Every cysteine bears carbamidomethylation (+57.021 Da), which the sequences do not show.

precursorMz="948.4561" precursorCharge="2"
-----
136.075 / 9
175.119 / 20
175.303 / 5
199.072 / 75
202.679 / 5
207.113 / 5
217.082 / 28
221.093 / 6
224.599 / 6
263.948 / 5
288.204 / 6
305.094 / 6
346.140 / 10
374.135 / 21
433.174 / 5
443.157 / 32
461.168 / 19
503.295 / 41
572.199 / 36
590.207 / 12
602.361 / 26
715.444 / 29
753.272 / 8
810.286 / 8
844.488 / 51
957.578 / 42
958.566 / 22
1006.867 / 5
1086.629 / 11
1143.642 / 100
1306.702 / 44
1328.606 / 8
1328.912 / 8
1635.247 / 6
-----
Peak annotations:
175.119  y(1)
288.204  y(2)
503.295  y(4)
602.361  y(5)
715.444  y(6)
844.488  y(7)
957.578  y(8)
1086.629  y(9)
1143.642  y(10)
1306.702  y(11)
374.135  b(3)
461.168  b(4)
590.207  b(5)
753.272  b(6)
810.286  b(7)
443.157  b(4)-H2O
572.199  b(5)-H2O
199.072  a(2)
346.140  a(3)
433.174  a(4)
217.082  int SE
221.093  int YG
136.075  imm(Y)
Likeliest peptide: [Gln->pyro-Glu]-QDFSEYGEIELVNTLR
Certainty: 0.99
Modifications: cyclisation to pyroglutamate on the N-terminus
Calculated mass: 1894.8949 Da
Intensity explained: 89%
Cleavages seen: 12 of 15
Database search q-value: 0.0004
Protein's organism: Sordaria macrospora

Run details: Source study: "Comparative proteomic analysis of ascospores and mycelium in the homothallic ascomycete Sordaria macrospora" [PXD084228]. The sample comes from Sordaria macrospora. The sample: genotype: wild type; medium: SWG medium. The digest was prepared with trypsin. Spectra were acquired by HCD fragmentation; the instrument was Q Exactive HF.